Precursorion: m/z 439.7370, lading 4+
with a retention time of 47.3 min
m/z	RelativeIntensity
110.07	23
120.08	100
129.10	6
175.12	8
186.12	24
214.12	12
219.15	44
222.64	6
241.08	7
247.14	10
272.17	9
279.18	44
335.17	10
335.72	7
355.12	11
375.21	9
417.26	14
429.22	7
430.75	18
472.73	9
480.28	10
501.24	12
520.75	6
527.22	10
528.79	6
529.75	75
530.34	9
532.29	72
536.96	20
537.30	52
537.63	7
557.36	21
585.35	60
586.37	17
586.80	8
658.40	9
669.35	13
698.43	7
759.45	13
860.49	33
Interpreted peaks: {"y1 +R": 175.12, "y2 +P": 272.17, "y4 +PY": 532.29, "y5 +H": 669.35, "y5++": 335.17, "y7++ +ST": 429.22, "y8++ +S": 472.73, "y9++ +G": 501.24, "y10++ +G": 529.75, "y15+++": 536.96, "b3 +FAR": 375.21, "b5 +PI": 585.35, "b6 +L": 698.43, "y10-H2O++": 520.75, "a5": 557.36, "imm H": 110.07, "imm F": 120.08}
Peptide: FARPILGGSSTHPYPR
Certainty: 0.99
Mods: none
Molecular formula: C80H122N24O21
Calculated monoisotopic mass: 1754.9216 Da
Mass error: -1.6 ppm
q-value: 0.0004

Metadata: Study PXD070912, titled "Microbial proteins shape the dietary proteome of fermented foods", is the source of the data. The protease used was trypsin. Fragmentation: HCD; instrument: Orbitrap Exploris 480.